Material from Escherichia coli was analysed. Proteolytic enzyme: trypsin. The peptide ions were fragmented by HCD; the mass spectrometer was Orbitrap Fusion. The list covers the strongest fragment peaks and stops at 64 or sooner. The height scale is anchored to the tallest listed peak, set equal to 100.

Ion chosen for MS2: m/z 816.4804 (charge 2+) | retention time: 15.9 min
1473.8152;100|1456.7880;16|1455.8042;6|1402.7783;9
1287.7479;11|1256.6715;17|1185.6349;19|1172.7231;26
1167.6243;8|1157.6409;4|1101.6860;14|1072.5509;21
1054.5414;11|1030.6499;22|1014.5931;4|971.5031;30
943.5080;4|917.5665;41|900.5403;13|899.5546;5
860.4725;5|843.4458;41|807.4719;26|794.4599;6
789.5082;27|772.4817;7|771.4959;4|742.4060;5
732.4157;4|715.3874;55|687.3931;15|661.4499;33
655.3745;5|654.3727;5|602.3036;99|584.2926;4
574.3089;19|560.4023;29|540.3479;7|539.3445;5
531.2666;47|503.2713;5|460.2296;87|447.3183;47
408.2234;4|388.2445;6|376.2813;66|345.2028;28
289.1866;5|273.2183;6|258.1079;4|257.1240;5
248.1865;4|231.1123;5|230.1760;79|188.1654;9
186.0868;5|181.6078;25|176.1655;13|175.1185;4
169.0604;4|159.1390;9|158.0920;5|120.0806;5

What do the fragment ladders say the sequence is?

With a charge of 2+, the precursor at m/z 816.4804 amounts to 1630.946 Da as a neutral molecule.

y series (read from the C-terminus; start 19.018, water plus a proton):
y1 376.2813: +357.2635 = K(+229.16)
y2 447.3183: +71.0370 = A
y3 560.4023: +113.0840 = L/I
y4 661.4499: +101.0476 = T
y5 789.5082: +128.0583 = Q
y6 917.5665: +128.0583 = Q
y7 1030.6499: +113.0834 = L/I
y8 1101.6860: +71.0361 = A
y9 1172.7231: +71.0371 = A
y10 1287.7479: +115.0248 = D
Subtract the last y ion from the whole peptide (MH+): 344.21 = D with the terminal +229.16

The b ladder begins at 1.007 (a proton) and is read from the N-terminus:
b1 345.2028: +344.1955 = D with the terminal +229.16
b2 460.2296: +115.0268 = D
b3 531.2666: +71.0370 = A
b4 602.3036: +71.0370 = A
b5 715.3874: +113.0838 = L/I
b6 843.4458: +128.0584 = Q
b7 971.5031: +128.0573 = Q
b8 1072.5509: +101.0478 = T
b9 1185.6349: +113.0840 = L/I
b10 1256.6715: +71.0366 = A
From: last b ion; to: whole peptide (MH+ - H2O); difference: 357.27 = K(+229.16)

The sequence assigned to this spectrum is [TMT6plex]-DDAAIQQTLAK[TMT6plex], and its computed mass is 1630.930 Da. Caveat: nothing in these steps tells L from I.

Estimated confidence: 99%
Ions assigned: 257.1240 int(QQ), 258.1079 int(DAA), 345.2028 b_1, 376.2813 y_1, 447.3183 y_2, 460.2296 b_2, 503.2713 a_3, 531.2666 b_3, 560.4023 y_3, 574.3089 a_4, 584.2926 b_4-H2O, 602.3036 b_4, 661.4499 y_4, 687.3931 a_5, 715.3874 b_5, 771.4959 y_5-H2O, 772.4817 y_5-NH3, 789.5082 y_5, 807.4719 precursor-H2O 2+, 843.4458 b_6, 899.5546 y_6-H2O, 900.5403 y_6-NH3, 917.5665 y_6, 943.5080 a_7, 971.5031 b_7, 1030.6499 y_7, 1054.5414 b_8-H2O, 1072.5509 b_8, 1101.6860 y_8, 1157.6409 a_9, 1167.6243 b_9-H2O, 1172.7231 y_9, 1185.6349 b_9, 1256.6715 b_10, 1287.7479 y_10